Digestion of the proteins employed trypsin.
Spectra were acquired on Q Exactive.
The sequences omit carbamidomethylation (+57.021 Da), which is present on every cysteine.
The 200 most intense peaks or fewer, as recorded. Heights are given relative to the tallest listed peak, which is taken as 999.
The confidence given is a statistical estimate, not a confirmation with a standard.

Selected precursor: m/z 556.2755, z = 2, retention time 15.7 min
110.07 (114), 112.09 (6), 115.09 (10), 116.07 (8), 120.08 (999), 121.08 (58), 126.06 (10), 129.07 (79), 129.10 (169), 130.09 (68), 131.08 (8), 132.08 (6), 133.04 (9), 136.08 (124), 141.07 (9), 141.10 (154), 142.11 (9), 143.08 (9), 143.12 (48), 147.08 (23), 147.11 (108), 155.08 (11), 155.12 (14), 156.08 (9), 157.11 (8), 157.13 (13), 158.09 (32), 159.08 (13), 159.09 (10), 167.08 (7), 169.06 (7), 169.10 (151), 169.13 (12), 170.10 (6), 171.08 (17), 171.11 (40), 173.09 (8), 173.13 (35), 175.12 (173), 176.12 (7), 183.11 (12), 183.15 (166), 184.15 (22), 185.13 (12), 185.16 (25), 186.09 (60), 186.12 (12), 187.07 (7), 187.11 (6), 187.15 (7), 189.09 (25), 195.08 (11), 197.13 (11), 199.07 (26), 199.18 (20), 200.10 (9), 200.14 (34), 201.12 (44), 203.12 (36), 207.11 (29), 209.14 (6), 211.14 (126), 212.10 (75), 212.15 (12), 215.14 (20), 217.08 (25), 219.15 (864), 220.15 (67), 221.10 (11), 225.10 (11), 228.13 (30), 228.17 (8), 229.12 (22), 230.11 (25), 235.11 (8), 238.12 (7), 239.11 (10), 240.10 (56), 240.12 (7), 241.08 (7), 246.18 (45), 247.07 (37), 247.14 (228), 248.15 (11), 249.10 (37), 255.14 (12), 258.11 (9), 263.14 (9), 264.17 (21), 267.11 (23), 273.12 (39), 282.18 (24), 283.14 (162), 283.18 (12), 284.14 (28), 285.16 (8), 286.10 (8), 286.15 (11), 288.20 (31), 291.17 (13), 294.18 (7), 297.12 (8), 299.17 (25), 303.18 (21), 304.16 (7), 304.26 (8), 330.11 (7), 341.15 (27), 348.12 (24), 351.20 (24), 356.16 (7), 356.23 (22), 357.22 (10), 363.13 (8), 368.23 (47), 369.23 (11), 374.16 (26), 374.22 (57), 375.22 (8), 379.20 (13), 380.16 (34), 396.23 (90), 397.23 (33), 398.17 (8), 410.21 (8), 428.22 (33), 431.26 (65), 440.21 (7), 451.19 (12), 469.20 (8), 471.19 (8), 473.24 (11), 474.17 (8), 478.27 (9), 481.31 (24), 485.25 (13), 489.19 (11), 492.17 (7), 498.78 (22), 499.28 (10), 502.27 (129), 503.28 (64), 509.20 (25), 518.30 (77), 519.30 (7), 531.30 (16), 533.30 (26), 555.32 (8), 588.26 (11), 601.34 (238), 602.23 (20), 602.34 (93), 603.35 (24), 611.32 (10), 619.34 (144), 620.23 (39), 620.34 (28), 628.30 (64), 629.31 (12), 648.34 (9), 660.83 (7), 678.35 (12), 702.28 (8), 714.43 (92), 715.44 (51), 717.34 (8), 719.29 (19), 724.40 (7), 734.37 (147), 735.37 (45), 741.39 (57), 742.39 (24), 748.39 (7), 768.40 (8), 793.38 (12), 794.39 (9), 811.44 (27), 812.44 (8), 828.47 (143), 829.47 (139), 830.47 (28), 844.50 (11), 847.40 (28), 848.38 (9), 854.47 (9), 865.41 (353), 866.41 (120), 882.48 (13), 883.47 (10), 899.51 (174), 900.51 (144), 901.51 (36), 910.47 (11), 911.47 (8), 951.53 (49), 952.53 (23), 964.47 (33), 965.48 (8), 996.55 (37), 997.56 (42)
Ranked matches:
#1 FVMDTSGQVK 0.99
Modified residues: none; Theoretical neutral mass: 1110.5379 Da; Precursor mass error: -1.3 ppm; Bond coverage: 7 of 9; Measured neutral mass: 1110.536 Da; Stretches of unproven order: F1-V2, G7-Q8
Peak labels:
immonium F: 120.08
a2: 219.15
y8: 865.41
b2: 247.14
y1-H2O: 129.10
y7: 734.37
y6: 619.34
y8 M+1: 866.41
y1: 147.11
y5: 518.30
y1-NH3: 130.09
a2 M+1: 220.15
y4: 431.26
internal-GQ: 186.09
immonium F M+1: 121.08
y7 M+1: 735.37
y2: 246.18
internal-SGQ: 273.12
internal-MD: 247.07
internal-QV-CO: 200.14
internal-GQ-CO: 158.09
internal-QV: 228.13
y8-H2O: 847.40
y6 M+1: 620.34
internal-TSGQ: 374.16
internal-DT-H2O: 199.07
internal-TS: 189.09
internal-DT: 217.08
internal-MDT: 348.12
y3-H2O: 356.23
internal-TS-H2O: 171.08
b2 M+1: 248.15
y3-NH3: 357.22
y8-NH3: 848.38
internal-GQV: 285.16
y2-H2O: 228.17
y7-NH3: 717.34
y5 M+1: 519.30
internal-MDT-H2O: 330.11
Another precursor seems to contribute: LPANLVQAQR, 2+, precursor 555.32. Ions: y1 175.12, b2 211.14, b3 282.18, y2 303.18, y3 374.22, b4 396.23, y4 502.27, y5 601.34, y6 714.43, y7 828.47, y8 899.51, y9 996.55